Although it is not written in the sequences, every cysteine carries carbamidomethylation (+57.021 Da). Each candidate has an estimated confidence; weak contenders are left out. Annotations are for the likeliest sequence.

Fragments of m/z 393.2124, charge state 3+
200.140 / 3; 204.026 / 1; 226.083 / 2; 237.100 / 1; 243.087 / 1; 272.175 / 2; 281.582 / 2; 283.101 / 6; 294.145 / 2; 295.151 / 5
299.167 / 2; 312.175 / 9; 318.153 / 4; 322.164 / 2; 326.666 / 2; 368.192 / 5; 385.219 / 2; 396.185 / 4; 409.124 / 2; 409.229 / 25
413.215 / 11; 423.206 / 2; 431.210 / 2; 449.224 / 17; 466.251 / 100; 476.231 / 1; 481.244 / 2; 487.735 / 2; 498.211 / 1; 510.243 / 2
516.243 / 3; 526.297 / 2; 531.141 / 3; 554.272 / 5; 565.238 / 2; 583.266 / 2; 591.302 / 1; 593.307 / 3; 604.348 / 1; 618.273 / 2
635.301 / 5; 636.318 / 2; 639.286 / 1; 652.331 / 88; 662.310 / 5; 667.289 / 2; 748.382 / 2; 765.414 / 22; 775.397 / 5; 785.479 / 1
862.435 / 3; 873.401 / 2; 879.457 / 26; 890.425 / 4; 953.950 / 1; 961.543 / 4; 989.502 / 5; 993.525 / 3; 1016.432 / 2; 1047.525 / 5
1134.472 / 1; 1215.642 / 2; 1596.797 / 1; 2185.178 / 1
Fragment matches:
312.175 y2
409.229 y3
466.251 y4
652.331 y5
326.666 y5²⁺
765.414 y6
879.457 y7
299.167 b3
413.215 b4
526.297 b5
295.151 y2-NH3
449.224 y4-NH3
635.301 y5-NH3
318.153 y5-NH3²⁺
748.382 y6-NH3
862.435 y7-NH3
396.185 b4-NH3
385.219 a4
Putative IDs:
1. LGQNLWGPHR 99%
Elemental formula: C53H80N18O13
Calculated monoisotopic mass: 1176.6152 Da
Precursor error: +0.1 ppm
Explained intensity: 74%
Species: Mus musculus
Observed mass: 1176.615 Da
Residues the ladder does not order: L1-Q3, H9-R10

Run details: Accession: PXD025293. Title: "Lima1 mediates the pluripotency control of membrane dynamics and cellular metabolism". The sample was sourced from Mus musculus. Sample conditions: treatment: proximity-dependent biotinylation of Lima1 interactors; extract: anti-biotin antibody enrichment of biotinylated peptides. Digestion of the proteins employed trypsin. The peptides were measured on timsTOF Pro. Note that fragments of known charge are reported as if singly charged.